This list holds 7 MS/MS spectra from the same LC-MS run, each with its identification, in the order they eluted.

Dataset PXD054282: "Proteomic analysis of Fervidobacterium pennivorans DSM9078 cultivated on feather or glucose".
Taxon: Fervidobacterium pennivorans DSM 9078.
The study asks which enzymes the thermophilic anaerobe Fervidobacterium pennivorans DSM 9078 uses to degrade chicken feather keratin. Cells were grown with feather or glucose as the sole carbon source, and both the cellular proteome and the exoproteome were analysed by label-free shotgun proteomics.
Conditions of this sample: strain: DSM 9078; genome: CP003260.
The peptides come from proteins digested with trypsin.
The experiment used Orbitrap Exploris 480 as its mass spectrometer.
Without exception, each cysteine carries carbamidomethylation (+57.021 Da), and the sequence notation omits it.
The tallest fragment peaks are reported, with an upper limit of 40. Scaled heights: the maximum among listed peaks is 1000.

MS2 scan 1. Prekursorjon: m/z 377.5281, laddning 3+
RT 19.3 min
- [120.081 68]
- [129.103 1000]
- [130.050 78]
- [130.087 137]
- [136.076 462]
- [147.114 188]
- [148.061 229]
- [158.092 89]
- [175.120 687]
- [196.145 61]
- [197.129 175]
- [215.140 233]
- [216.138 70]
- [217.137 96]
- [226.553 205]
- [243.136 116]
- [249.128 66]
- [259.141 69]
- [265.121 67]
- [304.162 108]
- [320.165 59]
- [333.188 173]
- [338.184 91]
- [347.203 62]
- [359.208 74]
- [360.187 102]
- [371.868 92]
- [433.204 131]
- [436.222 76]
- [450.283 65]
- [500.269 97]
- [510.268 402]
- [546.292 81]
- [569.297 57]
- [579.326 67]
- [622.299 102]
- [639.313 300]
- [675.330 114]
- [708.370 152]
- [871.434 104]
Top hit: MKYEEFRK - 99%
Marked peaks: 120.081 imm(F), 129.103 y1-H2O, 130.087 y1-NH3, 136.076 imm(Y), 147.114 y1, 436.222 y6++, 450.283 y3, 500.269 y7++, 579.326 y4, 708.370 y5, 871.434 y6

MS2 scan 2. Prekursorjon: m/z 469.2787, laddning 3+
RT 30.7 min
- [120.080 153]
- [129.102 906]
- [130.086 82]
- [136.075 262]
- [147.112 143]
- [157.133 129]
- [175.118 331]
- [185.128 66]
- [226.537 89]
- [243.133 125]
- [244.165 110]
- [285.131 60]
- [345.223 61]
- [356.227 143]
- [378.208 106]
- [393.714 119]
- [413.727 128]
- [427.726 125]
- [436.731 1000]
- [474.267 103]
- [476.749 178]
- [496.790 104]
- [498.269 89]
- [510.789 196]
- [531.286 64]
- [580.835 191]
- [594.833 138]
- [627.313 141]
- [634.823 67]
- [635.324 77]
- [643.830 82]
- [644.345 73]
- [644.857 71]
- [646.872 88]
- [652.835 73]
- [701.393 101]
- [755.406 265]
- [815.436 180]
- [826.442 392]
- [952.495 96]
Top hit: IKVIHNGLNLER - 99%
Marked peaks: 175.118 y1, 476.749 y8++, 531.286 y4, 646.872 y11++, 701.393 y6, 815.436 y7, 952.495 y8
Further peaks fit a co-eluting peptide: IAKEFGFK (2+, m/z 470.27): 147.112 y1, 185.128 b2, 498.269 y4, 627.313 y5, 755.406 y6, 826.442 y7

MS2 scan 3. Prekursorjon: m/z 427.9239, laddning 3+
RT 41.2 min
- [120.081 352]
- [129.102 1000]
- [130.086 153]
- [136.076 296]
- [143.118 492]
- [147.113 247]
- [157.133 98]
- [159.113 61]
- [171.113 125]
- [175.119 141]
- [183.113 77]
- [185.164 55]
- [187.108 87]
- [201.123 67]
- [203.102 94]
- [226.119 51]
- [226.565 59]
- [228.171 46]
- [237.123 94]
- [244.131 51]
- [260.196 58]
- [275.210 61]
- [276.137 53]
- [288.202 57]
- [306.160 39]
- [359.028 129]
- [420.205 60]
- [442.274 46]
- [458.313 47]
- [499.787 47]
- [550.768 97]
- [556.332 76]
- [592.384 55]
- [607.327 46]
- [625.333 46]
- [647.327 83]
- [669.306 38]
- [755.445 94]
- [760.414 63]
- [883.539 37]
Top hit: AVLDKYFAVKK - 99%
Marked peaks: 120.081 imm(F), 129.102 y1-H2O, 130.086 y1-NH3, 136.076 imm(Y), 143.118 a2, 147.113 y1, 171.113 b2, 228.171 VK internal, 244.131 DK internal, 275.210 y2, 442.274 y7++, 499.787 y8++, 556.332 y9++, 592.384 y5, 755.445 y6, 883.539 y7

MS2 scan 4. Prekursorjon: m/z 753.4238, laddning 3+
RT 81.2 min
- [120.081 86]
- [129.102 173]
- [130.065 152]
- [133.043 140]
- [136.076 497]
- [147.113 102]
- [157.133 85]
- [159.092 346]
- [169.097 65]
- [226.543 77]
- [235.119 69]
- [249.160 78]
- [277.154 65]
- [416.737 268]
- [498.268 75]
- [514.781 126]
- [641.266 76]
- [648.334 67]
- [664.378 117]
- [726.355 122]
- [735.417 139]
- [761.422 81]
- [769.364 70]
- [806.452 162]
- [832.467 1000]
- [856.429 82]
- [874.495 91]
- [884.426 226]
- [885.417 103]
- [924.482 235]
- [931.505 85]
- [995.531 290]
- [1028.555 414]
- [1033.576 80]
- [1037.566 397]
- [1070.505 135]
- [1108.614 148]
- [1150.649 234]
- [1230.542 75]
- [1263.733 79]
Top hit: YLLKDYGALLLYPAYTKPR - 90%
Marked peaks: 136.076 imm(Y), 169.097 PA internal, 249.160 a2, 277.154 b2, 416.737 y7++, 498.268 y8++, 664.378 y5, 735.417 y6, 832.467 y7, 924.482 b8, 995.531 y8, 1033.576 b18-H2O++, 1037.566 b9, 1108.614 y9, 1150.649 b10, 1263.733 b11
Further peaks fit a co-eluting peptide: EDRWPTVWCPGCGNGIILK (3+, m/z 753.37): 147.113 y1, 884.426 b7, 931.505 y9, 1028.555 y10, 1070.505 b8, 1230.542 b9

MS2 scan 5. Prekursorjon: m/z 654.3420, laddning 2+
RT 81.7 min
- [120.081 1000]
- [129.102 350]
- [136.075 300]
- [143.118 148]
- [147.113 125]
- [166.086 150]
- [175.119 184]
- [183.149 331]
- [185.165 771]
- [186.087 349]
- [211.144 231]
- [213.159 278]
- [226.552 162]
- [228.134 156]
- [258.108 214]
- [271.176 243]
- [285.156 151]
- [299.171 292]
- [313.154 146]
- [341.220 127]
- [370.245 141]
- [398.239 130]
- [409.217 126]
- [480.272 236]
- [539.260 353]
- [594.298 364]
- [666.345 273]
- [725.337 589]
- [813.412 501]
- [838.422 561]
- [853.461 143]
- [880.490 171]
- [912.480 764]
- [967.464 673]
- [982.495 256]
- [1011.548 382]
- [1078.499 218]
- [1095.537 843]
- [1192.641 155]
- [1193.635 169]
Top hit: LVQELMNAFSR - 99%
Marked peaks: 120.081 imm(F), 175.119 y1, 185.165 a2, 186.087 NA internal, 213.159 b2, 228.134 VQ internal, 258.108 QE internal, 341.220 b3, 409.217 y3, 539.260 y9-H2O++, 594.298 y5, 725.337 y6, 838.422 y7, 967.464 y8, 1078.499 y9-NH3

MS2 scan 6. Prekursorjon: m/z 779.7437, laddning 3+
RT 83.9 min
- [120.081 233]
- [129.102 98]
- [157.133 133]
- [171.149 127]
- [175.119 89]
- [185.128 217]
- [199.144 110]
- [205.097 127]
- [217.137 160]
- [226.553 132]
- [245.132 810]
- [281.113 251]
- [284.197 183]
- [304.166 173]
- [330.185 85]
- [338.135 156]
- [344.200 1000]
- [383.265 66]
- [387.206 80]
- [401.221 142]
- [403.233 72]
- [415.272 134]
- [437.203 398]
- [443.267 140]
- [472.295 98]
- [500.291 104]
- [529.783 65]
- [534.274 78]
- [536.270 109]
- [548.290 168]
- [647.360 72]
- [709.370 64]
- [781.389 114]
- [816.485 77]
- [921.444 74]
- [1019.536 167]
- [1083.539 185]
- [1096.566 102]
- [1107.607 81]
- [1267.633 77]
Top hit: ALVVIGTDMGLCGSFPTEITKK - 90%
Marked peaks: 120.081 imm(F), 129.102 y1-H2O, 157.133 a2, 185.128 b2, 284.197 b3, 383.265 b4, 816.485 y7, 921.444 y17++, 1107.607 y10, 1267.633 y11

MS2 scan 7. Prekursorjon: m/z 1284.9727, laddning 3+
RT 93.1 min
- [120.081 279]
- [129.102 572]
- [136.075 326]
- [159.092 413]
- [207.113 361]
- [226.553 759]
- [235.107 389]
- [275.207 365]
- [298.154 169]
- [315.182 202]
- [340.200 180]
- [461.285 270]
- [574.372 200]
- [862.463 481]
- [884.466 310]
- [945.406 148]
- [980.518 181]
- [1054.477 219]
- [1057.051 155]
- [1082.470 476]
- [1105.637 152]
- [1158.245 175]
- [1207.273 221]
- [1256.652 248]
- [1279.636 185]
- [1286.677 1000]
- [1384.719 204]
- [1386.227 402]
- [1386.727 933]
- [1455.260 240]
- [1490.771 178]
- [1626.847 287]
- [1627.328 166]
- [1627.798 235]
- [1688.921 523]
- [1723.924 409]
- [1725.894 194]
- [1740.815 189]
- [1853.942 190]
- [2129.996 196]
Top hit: AYFGYGSQAHPSFVIDLFEPNKQYINYELWKK - 90%
Marked peaks: 120.081 imm(F), 129.102 y1-H2O, 136.075 imm(Y), 159.092 imm(W), 207.113 a2, 235.107 b2, 275.207 y2, 315.182 WK internal, 340.200 PNK internal, 461.285 y3, 574.372 y4, 862.463 y13++, 945.406 b9, 980.518 y7, 1054.477 a10, 1057.051 y16++, 1082.470 b10, 1256.652 y9, 1384.719 y10, 1386.227 y22++, 1386.727 y22++ isotope, 1626.847 y12, 1723.924 y13, 1740.815 b16, 2129.996 b19